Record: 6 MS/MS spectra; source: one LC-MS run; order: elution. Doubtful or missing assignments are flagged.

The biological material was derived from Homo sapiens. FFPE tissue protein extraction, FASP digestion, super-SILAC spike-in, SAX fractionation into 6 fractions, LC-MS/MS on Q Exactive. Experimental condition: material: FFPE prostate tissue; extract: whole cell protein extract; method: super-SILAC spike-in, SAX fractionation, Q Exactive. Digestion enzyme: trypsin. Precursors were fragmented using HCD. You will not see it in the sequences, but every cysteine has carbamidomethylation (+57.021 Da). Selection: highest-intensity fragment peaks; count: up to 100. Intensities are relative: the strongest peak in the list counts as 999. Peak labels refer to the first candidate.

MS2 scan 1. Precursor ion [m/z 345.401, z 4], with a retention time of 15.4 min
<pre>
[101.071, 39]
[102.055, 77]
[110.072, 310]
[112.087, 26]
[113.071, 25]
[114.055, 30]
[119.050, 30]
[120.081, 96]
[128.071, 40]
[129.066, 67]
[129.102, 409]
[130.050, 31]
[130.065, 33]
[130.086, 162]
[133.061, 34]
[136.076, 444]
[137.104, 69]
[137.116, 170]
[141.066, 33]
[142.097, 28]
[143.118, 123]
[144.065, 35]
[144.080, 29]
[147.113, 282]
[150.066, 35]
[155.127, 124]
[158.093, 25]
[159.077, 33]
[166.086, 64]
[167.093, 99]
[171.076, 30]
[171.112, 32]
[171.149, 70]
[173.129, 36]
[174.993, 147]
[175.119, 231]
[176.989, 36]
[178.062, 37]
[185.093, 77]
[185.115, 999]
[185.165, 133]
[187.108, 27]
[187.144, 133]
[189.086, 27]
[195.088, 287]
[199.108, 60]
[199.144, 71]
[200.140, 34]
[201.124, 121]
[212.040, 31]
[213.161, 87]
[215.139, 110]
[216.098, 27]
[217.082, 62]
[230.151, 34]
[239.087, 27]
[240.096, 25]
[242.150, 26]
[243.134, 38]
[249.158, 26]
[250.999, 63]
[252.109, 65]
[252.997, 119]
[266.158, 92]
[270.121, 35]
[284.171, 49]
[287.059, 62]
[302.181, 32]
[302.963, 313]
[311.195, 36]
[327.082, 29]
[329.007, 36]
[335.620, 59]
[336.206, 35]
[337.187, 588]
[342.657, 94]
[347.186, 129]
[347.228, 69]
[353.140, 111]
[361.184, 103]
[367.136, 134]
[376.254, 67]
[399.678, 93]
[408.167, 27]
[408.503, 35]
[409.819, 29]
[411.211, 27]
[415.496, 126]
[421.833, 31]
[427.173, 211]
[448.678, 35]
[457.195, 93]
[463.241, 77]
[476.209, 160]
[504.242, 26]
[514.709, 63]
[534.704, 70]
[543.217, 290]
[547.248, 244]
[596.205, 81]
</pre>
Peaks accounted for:
y1+ 175.12
y3+ 361.18
y4+ 476.21
y5+ 547.25
y6++ 342.66
y7++ 399.68
y8++ 457.20
y9++ 514.71
y10++ 543.22
y11+++ 408.17
y12+++ 427.17
y1-NH3+ 158.09
y8-NH3++ 448.68
y10-NH3++ 534.70
a2+ 129.10
internal-GHG 252.11
internal-DNH 367.14
immonium H 110.07
immonium R-NH3 112.09
y11+++ 13C 408.50
Potential peptides:
#1 VGHGN[+0.9840]DNHADADR (0.95)
Modified residues: deamidation on N5

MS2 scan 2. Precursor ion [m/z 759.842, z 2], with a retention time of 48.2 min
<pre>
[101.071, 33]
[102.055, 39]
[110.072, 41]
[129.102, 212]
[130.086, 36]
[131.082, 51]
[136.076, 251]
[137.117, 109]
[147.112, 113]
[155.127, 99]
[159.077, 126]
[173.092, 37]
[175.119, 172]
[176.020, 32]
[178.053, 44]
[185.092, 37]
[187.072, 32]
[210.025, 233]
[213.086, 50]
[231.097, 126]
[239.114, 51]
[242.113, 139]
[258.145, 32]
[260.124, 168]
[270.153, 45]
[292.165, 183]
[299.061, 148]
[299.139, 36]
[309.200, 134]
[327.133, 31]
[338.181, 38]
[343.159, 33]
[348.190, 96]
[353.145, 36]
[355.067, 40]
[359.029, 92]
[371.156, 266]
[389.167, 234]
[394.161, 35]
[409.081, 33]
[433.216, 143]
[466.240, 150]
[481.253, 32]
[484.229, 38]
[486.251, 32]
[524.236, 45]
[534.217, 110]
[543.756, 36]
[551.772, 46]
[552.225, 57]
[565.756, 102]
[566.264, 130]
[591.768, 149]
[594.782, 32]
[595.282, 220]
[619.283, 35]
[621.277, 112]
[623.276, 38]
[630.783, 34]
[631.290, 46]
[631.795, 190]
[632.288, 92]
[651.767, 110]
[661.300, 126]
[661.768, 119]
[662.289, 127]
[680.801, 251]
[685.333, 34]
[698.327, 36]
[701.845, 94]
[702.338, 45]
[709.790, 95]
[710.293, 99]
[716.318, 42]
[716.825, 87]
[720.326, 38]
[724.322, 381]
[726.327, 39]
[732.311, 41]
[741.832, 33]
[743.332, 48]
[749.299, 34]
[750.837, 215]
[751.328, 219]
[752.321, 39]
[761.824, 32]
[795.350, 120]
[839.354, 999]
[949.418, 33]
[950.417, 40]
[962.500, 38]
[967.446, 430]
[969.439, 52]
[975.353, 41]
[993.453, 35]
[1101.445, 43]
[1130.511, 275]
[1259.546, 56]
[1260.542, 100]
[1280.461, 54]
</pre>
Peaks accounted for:
y1+ 175.12
y3+ 466.24
y4+ 595.28
y5+ 724.32
y6+ 839.35
y7+ 967.45
y7++ 484.23
y8+ 1130.51
y8++ 565.76
y9+ 1259.55
y10++ 680.80
y11++ 716.32
b2+ 159.08
b3+ 260.12
b4+ 389.17
b5+ 552.23
b7+ 795.35
y7-NH3+ 950.42
y9-H2O++ 621.28
b3-H2O+ 242.11
b4-H2O+ 371.16
b5-H2O+ 534.22
a2+ 131.08
a5+ 524.24
precursor-H2O++ 750.84
precursor-NH3++ 751.33
internal-AT 173.09
internal-TE-H2O 213.09
internal-TE 231.10
internal-YK 292.17
internal-TEY 394.16
immonium Q 101.07
immonium E 102.06
immonium Y 136.08
Potential peptides:
#1 SATEYKN[+0.9840]EEYQR (0.99)
Modified residues: deamidation on N7

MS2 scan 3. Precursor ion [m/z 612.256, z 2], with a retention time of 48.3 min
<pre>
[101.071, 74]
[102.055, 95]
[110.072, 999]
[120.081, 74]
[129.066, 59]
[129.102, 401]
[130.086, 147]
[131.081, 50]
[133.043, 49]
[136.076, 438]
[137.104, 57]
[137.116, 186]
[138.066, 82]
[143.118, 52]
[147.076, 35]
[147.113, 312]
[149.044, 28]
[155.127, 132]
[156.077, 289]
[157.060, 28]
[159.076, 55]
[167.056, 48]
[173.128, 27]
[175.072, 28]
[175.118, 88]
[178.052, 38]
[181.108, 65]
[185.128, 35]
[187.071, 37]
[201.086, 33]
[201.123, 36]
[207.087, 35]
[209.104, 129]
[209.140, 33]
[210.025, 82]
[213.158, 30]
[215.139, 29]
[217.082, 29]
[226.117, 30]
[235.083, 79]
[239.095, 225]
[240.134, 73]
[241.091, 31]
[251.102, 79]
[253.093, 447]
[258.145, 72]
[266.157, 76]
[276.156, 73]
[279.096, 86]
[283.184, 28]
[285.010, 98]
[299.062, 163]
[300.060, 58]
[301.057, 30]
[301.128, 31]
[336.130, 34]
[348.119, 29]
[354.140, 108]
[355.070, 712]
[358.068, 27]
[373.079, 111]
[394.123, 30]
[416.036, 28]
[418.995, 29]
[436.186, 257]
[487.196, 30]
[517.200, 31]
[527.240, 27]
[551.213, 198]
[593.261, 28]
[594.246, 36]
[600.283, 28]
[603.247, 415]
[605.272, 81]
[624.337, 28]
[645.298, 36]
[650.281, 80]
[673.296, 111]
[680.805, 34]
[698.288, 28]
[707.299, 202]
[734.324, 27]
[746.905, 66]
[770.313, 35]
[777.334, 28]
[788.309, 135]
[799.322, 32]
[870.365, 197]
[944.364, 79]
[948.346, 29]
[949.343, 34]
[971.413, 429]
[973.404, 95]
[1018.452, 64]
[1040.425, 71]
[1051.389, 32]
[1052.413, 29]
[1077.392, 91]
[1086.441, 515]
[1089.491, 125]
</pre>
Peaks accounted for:
y1+ 147.11
y2+ 276.16
y3+ 436.19
y4+ 551.21
y5+ 650.28
y6+ 707.30
y7+ 870.37
y8+ 971.41
y9+ 1086.44
b2+ 253.09
b3+ 354.14
b4+ 517.20
b6+ 673.30
b8+ 948.35
b9+ 1077.39
y1-H2O+ 129.10
y1-NH3+ 130.09
y2-H2O+ 258.15
b2-H2O+ 235.08
b3-H2O+ 336.13
b7-H2O+ 770.31
a6+ 645.30
precursor-H2O++ 603.25
internal-N[+0.9840]T 217.08
immonium E 102.06
immonium H 110.07
immonium C(cam) 133.04
immonium Y 136.08
b8+ 13C 949.34
Potential peptides:
#1 HN[+0.9840]TYGVDCEK (0.99)
Modified residues: deamidation on N2

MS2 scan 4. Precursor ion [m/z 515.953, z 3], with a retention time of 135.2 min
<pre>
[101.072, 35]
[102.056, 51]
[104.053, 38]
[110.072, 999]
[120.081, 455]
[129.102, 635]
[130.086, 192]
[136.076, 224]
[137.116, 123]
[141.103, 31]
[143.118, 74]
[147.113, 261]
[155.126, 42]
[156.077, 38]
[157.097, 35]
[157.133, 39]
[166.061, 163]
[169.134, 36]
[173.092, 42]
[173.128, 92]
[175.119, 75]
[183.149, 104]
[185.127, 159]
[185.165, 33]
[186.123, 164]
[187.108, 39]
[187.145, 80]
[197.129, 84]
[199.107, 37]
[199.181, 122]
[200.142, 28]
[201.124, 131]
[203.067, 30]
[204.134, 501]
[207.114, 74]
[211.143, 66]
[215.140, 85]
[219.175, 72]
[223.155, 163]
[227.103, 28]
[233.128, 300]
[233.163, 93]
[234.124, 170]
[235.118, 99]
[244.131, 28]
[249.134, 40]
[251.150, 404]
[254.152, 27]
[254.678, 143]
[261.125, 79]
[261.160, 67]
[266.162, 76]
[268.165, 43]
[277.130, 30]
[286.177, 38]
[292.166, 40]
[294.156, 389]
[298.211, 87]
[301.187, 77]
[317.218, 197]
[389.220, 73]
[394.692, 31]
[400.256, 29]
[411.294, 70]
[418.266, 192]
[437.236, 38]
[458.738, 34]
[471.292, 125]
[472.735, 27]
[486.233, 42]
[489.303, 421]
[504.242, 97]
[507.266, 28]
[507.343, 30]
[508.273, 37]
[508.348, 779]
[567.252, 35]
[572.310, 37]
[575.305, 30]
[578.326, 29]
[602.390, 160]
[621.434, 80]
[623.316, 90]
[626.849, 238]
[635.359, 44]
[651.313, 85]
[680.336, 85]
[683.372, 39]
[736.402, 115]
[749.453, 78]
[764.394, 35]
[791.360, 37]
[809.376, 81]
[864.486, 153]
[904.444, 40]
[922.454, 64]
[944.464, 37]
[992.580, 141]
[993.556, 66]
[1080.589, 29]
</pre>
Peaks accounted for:
y1+ 147.11
y2+ 204.13
y3+ 317.22
y4+ 418.27
y5+ 489.30
y6+ 602.39
y7+ 749.45
y8+ 864.49
y9+ 992.58
y10++ 578.33
y11++ 626.85
b1+ 157.10
b2+ 294.16
b7+ 944.46
b7++ 472.74
y1-NH3+ 130.09
y2-H2O+ 186.12
y2-NH3+ 187.11
y4-H2O+ 400.26
y4-NH3++ 201.12
y5-H2O+ 471.29
a1+ 129.10
a2+ 266.16
internal-IA-CO 157.13
internal-AT 173.09
internal-IA 185.13
internal-TL-CO 187.15
internal-TL-H2O 197.13
internal-TL 215.14
internal-PY-CO 233.13
internal-FI-CO 233.16
internal-HP 235.12
internal-KD 244.13
internal-PY 261.13
internal-FI 261.16
internal-IAT-H2O 268.17
internal-IAT 286.18
internal-YK 292.17
internal-PYK 389.22
internal-PYKDF 651.31
internal-PYKDFI 764.39
immonium H 110.07
immonium F 120.08
immonium Y 136.08
Potential peptides:
#1 [+43.0058]-LHPYKDFIATLGK (0.99)
Modified residues: carbamylation on the N-terminus

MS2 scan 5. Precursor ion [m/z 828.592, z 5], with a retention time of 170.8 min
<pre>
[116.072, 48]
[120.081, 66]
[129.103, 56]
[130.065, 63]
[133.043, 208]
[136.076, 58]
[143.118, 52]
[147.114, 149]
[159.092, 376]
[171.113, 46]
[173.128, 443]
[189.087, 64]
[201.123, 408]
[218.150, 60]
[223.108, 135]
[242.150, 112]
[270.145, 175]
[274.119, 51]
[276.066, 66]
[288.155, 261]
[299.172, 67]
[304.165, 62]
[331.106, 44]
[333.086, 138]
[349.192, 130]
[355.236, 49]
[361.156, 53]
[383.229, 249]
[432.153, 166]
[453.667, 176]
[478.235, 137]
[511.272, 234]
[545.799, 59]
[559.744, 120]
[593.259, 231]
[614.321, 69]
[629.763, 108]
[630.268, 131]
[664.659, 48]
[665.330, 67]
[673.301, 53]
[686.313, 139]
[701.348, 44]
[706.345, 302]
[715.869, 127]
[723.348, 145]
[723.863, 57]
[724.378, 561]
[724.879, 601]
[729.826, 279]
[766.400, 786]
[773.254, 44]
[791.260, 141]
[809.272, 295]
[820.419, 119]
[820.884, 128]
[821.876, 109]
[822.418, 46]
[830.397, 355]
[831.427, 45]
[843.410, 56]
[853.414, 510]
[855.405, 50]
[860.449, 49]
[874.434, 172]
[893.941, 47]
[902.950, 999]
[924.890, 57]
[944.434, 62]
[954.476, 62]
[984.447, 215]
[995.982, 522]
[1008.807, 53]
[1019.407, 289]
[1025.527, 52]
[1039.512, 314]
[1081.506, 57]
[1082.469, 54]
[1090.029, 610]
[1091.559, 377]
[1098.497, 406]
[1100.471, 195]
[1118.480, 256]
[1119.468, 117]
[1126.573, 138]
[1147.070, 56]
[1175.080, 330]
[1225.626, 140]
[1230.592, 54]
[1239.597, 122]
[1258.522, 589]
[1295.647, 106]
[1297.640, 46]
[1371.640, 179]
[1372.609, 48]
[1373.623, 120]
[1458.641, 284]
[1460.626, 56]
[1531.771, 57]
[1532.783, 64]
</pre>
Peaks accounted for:
y1+ 147.11
y9++ 545.80
y13+ 1531.77
y13++ 766.40
y13+++ 511.27
y15++ 874.43
y16++ 902.95
y17++ 995.98
y18++ 1039.51
y19++ 1090.03
y21++ 1175.08
y23++ 1295.65
y26+++ 954.48
b2+ 189.09
b9+ 809.27
b11+ 1019.41
b12+ 1118.48
y1-H2O+ 129.10
y2-NH3++ 116.07
y14-NH3++ 822.42
y16-H2O++ 893.94
y19-NH3++ 1081.51
y22-NH3++ 1230.59
b3-H2O+ 331.11
b9-H2O+ 791.26
b12-H2O+ 1100.47
internal-LQG 299.17
internal-CN[+0.9840]G 333.09
internal-VCN[+0.9840]G 432.15
immonium C(cam) 133.04
immonium Y 136.08
immonium W 159.09
y13+ 13C 1532.78
Potential peptides:
#1 STCSGDSGGPLVCN[+0.9840]GVLQGITSWGSEPCALPERPSLYTK (0.55)
#2 STCSGDSGGPLVCNGVLQ[+0.9840]GITSWGSEPCALPERPSLYTK (0.20)
#3 STCSGDSGGPLVCNGVLQGITSWGSEPCALPERPSLYTK with an M+1 precursor (0.15)

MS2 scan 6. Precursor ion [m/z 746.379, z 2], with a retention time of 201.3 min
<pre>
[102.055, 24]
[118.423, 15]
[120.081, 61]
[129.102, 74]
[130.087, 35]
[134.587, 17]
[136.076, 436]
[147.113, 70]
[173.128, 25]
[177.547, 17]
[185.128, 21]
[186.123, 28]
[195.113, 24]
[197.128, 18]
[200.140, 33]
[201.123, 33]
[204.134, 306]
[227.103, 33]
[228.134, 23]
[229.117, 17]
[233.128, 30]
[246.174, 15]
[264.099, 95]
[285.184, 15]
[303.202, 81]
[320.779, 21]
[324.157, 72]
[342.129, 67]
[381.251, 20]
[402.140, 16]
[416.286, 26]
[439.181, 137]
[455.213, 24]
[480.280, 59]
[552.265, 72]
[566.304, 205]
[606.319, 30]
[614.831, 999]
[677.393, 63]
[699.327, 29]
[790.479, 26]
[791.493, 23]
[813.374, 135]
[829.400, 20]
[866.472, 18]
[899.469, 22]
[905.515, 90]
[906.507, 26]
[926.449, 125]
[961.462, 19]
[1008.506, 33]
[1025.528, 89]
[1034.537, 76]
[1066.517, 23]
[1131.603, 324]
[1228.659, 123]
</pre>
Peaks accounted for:
y1+ 147.11
y2+ 204.13
y3+ 303.20
y4+ 416.29
y6+ 677.39
y7+ 790.48
y8+ 905.52
y10+ 1131.60
y10++ 566.30
y11+ 1228.66
y11++ 614.83
b2+ 264.10
y1-H2O+ 129.10
y1-NH3+ 130.09
y2-H2O+ 186.12
y11-NH3++ 606.32
internal-PP 195.11
internal-NL-CO 200.14
internal-DI-CO 201.12
internal-PE 227.10
internal-NL 228.13
internal-DI 229.12
internal-PPE 324.16
internal-PED 342.13
internal-PPED 439.18
internal-PEDI 455.21
internal-PPEDI 552.27
immonium E 102.06
immonium F 120.08
immonium Y 136.08
Potential peptides:
#1 [+43.0058]-GYPPEDIFNLVGK (0.99)
Modified residues: carbamylation on the N-terminus